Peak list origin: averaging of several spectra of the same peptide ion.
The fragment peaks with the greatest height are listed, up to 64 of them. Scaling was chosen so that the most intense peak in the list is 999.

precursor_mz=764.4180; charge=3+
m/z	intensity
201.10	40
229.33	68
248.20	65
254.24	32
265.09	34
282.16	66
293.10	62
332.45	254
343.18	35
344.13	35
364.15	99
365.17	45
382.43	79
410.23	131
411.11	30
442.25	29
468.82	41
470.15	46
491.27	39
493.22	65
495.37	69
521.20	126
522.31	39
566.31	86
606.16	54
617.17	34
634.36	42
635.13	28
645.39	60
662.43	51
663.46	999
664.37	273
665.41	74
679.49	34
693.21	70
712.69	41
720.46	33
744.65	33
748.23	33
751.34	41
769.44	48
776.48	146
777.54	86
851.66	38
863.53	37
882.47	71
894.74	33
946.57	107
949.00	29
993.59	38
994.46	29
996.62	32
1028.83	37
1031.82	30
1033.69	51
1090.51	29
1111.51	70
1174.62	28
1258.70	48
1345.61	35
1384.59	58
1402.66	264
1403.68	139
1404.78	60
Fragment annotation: 201.10 -> a2+, 248.20 -> y2+, 332.45 -> y6++, 364.15 -> a3+, 493.22 -> a4+, 495.37 -> y4+, 521.20 -> b4+, 522.31 -> b4+ isotope, 566.31 -> y5+, 645.39 -> y6-H2O+, 663.46 -> y6+, 664.37 -> y6+ isotope, 776.48 -> y7+, 777.54 -> y7+ isotope, 863.53 -> b15++, 946.57 -> y9+, 996.62 -> b8+, 1033.69 -> y10+, 1111.51 -> b9+, 1258.70 -> b10+, 1345.61 -> b11+, 1402.66 -> b12+, 1403.68 -> b12+ isotope
Match: LDYEL[Label:13C(6)]KPMDFSGIIPAL[Label:13C(6)]QTK
Probability: 99%
Lower-ranked matches: none found
Chemical formula: C93[13C]12H167N23O31S
Calculated monoisotopic mass: 2290.2322 Da
Matched intensity: 63%
Bonds covered: 11 of 19
From protein: Glutamine-binding periplasmic protein (glnH, P0AEQ3)
Location: 63-82

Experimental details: The analysed material came from Escherichia coli. The method of fragmentation was HCD. Fragment masses are of low resolution, good to about 0.5 m/z.